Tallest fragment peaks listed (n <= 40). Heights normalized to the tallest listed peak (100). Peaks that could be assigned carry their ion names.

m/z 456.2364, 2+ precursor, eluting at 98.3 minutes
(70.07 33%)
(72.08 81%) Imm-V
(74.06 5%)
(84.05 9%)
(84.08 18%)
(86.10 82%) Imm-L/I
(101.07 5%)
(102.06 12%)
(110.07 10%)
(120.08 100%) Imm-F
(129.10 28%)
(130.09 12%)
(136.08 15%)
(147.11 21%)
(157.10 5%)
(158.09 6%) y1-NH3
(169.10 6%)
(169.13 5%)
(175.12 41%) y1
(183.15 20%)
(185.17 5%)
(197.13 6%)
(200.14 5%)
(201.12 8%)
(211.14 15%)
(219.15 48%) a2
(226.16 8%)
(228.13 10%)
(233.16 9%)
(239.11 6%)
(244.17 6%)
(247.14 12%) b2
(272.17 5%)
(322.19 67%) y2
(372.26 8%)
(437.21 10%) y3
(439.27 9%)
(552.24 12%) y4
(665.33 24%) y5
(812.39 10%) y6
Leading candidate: VFIDDFR - 99%
Modifications: none
Elemental formula: C43H62N10O12
Monoisotopic mass: 910.4549 Da
Precursor error: +3.7 ppm
Backbone bonds with an ion: 6 of 6
Organism: Caenorhabditis elegans
Neutral mass: 910.458 Da

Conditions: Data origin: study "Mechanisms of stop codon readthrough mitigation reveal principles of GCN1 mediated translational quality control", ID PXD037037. Organisms in this study: Caenorhabditis elegans and Homo sapiens. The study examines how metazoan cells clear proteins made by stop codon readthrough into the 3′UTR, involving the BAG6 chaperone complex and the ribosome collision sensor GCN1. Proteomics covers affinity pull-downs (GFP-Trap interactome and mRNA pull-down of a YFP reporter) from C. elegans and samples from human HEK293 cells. Digestion enzyme: trypsin. Spectra were recorded on Q Exactive HF using HCD fragmentation.